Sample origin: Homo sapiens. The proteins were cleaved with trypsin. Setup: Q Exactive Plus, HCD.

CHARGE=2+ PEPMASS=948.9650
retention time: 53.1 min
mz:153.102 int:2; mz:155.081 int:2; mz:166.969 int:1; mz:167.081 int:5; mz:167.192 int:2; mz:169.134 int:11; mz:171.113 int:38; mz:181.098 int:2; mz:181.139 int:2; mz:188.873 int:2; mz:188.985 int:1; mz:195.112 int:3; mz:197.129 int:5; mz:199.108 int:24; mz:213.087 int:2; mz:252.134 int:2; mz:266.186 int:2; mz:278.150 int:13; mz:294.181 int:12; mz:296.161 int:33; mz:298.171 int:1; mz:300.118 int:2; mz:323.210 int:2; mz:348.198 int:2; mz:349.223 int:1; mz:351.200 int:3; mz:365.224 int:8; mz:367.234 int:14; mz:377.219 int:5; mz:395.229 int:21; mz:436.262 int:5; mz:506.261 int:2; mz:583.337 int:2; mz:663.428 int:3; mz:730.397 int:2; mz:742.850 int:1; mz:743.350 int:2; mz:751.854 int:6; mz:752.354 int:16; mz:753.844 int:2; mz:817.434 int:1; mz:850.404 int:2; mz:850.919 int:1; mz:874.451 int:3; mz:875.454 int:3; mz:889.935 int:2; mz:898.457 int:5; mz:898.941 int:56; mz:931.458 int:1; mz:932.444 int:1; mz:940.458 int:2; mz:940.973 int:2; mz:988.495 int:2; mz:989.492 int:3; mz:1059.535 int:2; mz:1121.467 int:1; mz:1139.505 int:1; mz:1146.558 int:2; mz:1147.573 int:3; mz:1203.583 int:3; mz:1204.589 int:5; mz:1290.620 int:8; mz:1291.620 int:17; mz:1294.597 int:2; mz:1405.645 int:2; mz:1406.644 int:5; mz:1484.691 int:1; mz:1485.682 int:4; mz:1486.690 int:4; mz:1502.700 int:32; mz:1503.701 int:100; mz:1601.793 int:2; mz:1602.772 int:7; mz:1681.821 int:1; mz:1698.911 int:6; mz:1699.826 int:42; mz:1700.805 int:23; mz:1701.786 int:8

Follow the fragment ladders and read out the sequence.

Neutral precursor mass: 1895.915 Da, from m/z 948.9650 at charge 2+.

y ladder as read from the C-terminus, with water plus a proton (19.018) as the base:
y1 181.139: +162.121 = R(+6.02)
y3 365.224: +184.085 = a gap that fits P + S (order open)
y4 436.262: +71.038 = A
y5 583.337: +147.075 = F
y6 730.397: +147.060 = F
y7 817.434: +87.037 = S
y8 874.451: +57.017 = G
y9 988.495: +114.044 = N
y10 1059.535: +71.040 = A
y11 1146.558: +87.023 = S
y12 1203.583: +57.025 = G
y13 1290.620: +87.037 = S
y14 1405.645: +115.025 = D
y15 1502.700: +97.055 = P
Remainder from the last y ion to MH+: 394.22 = an unresolved gap

b series, reading in from the N-terminus, initial value a proton (1.007):
b2 199.108: +198.101 = a gap that fits P + T (order open)
b3 296.161: +97.053 = P
b4 395.229: +99.068 = V

Together the steps give [198.101 Da]PVPDSGSANGSFFA[184.085 Da]R[Label:13C(6)], with each open stretch written as its mass.

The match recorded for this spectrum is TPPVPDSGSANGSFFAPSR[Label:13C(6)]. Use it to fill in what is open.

198.101 Da is TP, whose residues add up to 198.100.
184.085 Da is PS, whose residues add up to 184.085.
The whole peptide comes to 1895.911 Da, against 1895.915 measured.

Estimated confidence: 0.99
Peak identities:
- y1, 181.139
- y3, 365.224
- y4, 436.262
- y5, 583.337
- y6, 730.397
- y7, 817.434
- y8, 874.451
- y9, 988.495
- y10, 1059.535
- y11, 1146.558
- y12, 1203.583
- y13, 1290.620
- y14, 1405.645
- y15, 1502.700
- y15²⁺, 751.854
- b2, 199.108
- b3, 296.161
- b4, 395.229
- y3-NH3, 348.198
- y15-H2O, 1484.691
- y15-NH3, 1485.682
- y15-H2O²⁺, 742.850
- y18-NH3²⁺, 889.935
- b2-H2O, 181.098
- b3-H2O, 278.150
- b4-H2O, 377.219
- a2, 171.113
- a4, 367.234
- prec-NH3²⁺, 940.458
- int(PPV), 294.181
- int(PDS), 300.118
- int(PPVPD), 506.261
- y8 M+1, 875.454
- y15-NH3 M+1, 1486.690